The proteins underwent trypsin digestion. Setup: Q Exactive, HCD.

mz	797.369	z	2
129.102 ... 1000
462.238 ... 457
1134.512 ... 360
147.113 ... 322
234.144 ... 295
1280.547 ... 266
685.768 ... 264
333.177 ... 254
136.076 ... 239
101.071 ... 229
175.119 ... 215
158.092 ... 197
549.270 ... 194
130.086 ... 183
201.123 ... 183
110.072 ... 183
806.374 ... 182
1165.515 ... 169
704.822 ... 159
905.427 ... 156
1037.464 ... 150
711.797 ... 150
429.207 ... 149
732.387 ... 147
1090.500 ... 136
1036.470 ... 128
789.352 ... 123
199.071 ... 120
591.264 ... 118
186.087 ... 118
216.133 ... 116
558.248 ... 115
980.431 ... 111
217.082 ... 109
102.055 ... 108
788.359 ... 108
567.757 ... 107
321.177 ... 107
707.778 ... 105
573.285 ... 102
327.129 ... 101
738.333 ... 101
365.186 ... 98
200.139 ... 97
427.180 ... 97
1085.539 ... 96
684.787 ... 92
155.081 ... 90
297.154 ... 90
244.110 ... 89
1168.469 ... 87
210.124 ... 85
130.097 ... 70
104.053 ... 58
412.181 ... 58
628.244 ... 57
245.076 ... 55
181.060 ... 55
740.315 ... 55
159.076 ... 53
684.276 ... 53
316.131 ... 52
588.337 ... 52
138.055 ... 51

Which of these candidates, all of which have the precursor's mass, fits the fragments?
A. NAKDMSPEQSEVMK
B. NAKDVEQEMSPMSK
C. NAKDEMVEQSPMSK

C
The b and y ions that match come to 6 for A, 10 for B and 15 for C.

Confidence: 0.99
Fragment matches: 129.102: y1-H2O | 462.238: y4 | 147.113: y1 | 234.144: y2 | 1280.547: y11 | 101.071: imm Q | 158.092: a2 | 549.270: y5 | 130.086: y1-NH3 | 806.374: y7 | 1165.515: y10 | 704.822: y12²⁺ | 905.427: y8 | 429.207: b4 | 1036.470: y9 | 789.352: y7-NH3 | 186.087: b2 | 216.133: y2-H2O | 558.248: b5 | 102.055: imm E | 788.359: b7 | 365.186: y3 | 297.154: b3-NH3 | 104.053: imm M | 412.181: b4-NH3 | 316.131: int. SPM